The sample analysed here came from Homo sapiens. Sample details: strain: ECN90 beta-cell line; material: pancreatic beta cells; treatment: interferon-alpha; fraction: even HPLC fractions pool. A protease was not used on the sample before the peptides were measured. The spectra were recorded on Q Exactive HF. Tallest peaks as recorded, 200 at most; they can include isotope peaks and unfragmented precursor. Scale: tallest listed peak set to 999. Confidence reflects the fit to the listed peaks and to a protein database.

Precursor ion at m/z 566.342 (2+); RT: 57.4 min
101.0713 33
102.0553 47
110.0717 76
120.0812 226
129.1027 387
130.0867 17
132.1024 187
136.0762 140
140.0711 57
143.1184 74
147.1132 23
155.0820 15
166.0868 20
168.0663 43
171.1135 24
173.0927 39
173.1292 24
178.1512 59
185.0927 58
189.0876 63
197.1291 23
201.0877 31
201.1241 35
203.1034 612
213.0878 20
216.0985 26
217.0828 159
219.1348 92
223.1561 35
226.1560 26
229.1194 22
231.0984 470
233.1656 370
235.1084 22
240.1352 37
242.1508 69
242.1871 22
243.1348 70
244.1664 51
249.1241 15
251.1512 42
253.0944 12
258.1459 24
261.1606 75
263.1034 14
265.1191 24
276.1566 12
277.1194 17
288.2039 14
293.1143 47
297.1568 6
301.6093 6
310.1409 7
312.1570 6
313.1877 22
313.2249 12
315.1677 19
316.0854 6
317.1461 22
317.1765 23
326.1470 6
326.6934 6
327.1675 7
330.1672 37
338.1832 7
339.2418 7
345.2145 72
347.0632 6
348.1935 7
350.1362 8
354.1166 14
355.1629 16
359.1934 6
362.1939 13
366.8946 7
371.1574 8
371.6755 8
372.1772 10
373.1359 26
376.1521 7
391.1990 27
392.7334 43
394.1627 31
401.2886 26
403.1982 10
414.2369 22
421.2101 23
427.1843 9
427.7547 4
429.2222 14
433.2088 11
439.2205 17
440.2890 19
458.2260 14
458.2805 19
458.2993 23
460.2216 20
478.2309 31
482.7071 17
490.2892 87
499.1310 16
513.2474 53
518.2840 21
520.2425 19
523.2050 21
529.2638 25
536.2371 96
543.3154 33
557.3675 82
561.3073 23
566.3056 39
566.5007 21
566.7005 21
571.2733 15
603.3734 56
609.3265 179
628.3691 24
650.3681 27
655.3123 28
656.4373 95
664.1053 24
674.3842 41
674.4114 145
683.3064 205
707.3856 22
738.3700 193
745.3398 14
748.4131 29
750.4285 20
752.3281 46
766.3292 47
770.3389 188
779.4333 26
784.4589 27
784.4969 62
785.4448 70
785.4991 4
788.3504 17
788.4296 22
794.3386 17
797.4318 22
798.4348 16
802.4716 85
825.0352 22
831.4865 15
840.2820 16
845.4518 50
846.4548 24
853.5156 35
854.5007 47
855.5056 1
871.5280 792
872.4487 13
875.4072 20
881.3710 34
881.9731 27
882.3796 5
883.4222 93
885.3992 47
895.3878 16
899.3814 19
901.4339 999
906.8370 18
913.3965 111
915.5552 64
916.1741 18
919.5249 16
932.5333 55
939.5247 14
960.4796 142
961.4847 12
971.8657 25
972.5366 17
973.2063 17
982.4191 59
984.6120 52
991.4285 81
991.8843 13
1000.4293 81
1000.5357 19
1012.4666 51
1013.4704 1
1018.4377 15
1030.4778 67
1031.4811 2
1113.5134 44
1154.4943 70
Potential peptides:
1. FISQVVLTPK (prob. 99%)
Mods: none
Chemical formula: C54H90N12O14
Theoretical neutral mass: 1130.6699 Da
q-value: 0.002
From protein: PI-PLC X domain-containing protein 3 (PLCXD3, Q63HM9)
Protein's organism: Homo sapiens
Fragment assignments: {"147.1132": "y1", "244.1664": "y2", "345.2145": "y3", "458.2993": "y4", "557.3675": "y5", "656.4373": "y6", "784.4969": "y7", "871.5280": "y8", "984.6120": "y9", "261.1606": "b2", "348.1935": "b3", "674.3842": "b6", "129.1027": "y1-H2O", "130.0867": "y1-NH3", "226.1560": "y2-H2O", "440.2890": "y4-H2O", "853.5156": "y8-H2O", "854.5007": "y8-NH3", "427.7547": "y8-NH3++", "233.1656": "a2", "297.1568": "int(SQV-H2O)", "315.1677": "int(SQV)", "414.2369": "int(SQVV)", "101.0713": "imm(Q)", "120.0812": "imm(F)", "785.4991": "y7 isotope", "855.5056": "y8-NH3 isotope"}
Likely also present: TEYEKDFSL (2+, m/z 566.26): y1 132.1024, y2 219.1348, b2 231.0984, b3 394.1627, b4 523.2050, y5 609.3265, y6 738.3700, b6 766.3292, y7 901.4339, b7 913.3965, b8 1000.4293, y8 1030.4778